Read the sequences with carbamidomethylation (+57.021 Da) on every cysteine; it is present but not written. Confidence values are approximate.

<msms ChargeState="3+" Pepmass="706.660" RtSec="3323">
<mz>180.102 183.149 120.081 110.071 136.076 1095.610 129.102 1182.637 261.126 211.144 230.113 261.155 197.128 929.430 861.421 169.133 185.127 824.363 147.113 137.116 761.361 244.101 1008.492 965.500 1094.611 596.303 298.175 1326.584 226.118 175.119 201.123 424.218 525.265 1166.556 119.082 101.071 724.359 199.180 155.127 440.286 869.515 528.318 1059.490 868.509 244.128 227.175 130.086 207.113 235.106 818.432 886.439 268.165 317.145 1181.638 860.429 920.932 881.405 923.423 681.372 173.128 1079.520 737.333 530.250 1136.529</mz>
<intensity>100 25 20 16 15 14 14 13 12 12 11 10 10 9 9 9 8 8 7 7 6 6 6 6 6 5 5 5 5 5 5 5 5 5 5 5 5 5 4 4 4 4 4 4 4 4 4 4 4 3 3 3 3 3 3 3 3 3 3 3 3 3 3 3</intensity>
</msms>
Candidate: LM[+15.9949]PLSSFCSAFHQATYNK
Estimated probability: 0.90
Calculated mass: 2116.9710 Da; Matched intensity: 36%; Bonds covered: 14 of 17; From protein: DNA (cytosine-5)-methyltransferase 3A (DNMT3A, Q9Y6K1); Location: 344-361; Protein's organism: Homo sapiens; Neutral mass: 2116.958 Da
Peaks accounted for:
- Imm-F, 120.081
- Imm-H, 110.071
- Imm-Y, 136.076
- y1-H2O, 129.102
- b2, 261.126
- y2, 261.155
- b2-CH4SO, 197.128
- y7, 861.421
- y14^2, 824.363
- y1, 147.113
- y8, 1008.492
- y5, 596.303
- internal PLS, 298.175
- y11, 1326.584
- y3, 424.218
- y4, 525.265
- y10, 1166.556
- Imm-Q, 101.071
- y6, 724.359
- parent^2, 1059.490
- y2-NH3, 244.128
- y1-NH3, 130.086
- y9, 1079.520
- y12^2, 737.333

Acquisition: The sample derives from Homo sapiens. The sample: strain: HEK293; material: cells; extract: total proteome; method: SILAC labelling; fraction: 13. Digested with trypsin. Fragmentation technique: HCD.